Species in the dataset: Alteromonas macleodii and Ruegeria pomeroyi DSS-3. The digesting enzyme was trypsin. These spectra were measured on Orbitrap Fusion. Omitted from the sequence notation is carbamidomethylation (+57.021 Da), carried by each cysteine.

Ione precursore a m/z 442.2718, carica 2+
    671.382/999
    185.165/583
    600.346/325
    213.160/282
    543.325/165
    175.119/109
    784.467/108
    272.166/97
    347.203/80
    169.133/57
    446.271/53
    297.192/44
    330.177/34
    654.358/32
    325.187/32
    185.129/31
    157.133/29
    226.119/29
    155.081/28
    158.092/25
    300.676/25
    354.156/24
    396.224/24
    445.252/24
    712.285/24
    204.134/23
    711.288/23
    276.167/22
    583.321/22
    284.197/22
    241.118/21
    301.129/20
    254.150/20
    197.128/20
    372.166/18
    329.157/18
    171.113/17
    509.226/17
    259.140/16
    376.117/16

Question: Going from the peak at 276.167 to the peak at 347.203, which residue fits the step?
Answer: That is a gap of 71.036, so it matches alanine (A) (residue mass 71.037).

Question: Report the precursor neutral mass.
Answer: That works out to 882.529 Da: (m/z − 1.00728) × 2.

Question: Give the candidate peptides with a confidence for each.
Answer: VLAGPVATR (secure)

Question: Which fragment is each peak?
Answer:
- int. GP, 155.081
- int. LA-CO, 157.133
- y1-NH3+, 158.092
- int. PV-CO, 169.133
- int. VA, 171.113
- y1+, 175.119
- int. LA, 185.129
- a2+, 185.165
- int. PV, 197.128
- b2+, 213.160
- int. AGP, 226.119
- int. GPV, 254.150
- y2-NH3+, 259.140
- y5++, 272.166
- y2+, 276.167
- b3+, 284.197
- y6++, 300.676
- int. AGPV, 325.187
- y3-NH3+, 330.177
- y3+, 347.203
- y4+, 446.271
- y5+, 543.325
- y6-NH3+, 583.321
- y6+, 600.346
- y7-NH3+, 654.358
- y7+, 671.382
- y8+, 784.467

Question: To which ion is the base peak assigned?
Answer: That peak, m/z 671.382, is y7+: the last 7 residues (AGPVATR), charge 1+.

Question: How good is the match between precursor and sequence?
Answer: We calculate m/z 442.2716, so the error is +0.4 ppm.

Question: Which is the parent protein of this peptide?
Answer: CaiB/BaiF family protein (SPO0264, Q5LX44, Ruegeria pomeroyi), residues 201 to 209.

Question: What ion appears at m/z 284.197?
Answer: m/z 284.197 corresponds to b3+, i.e. the first 3 residues (VLA), charge 1+.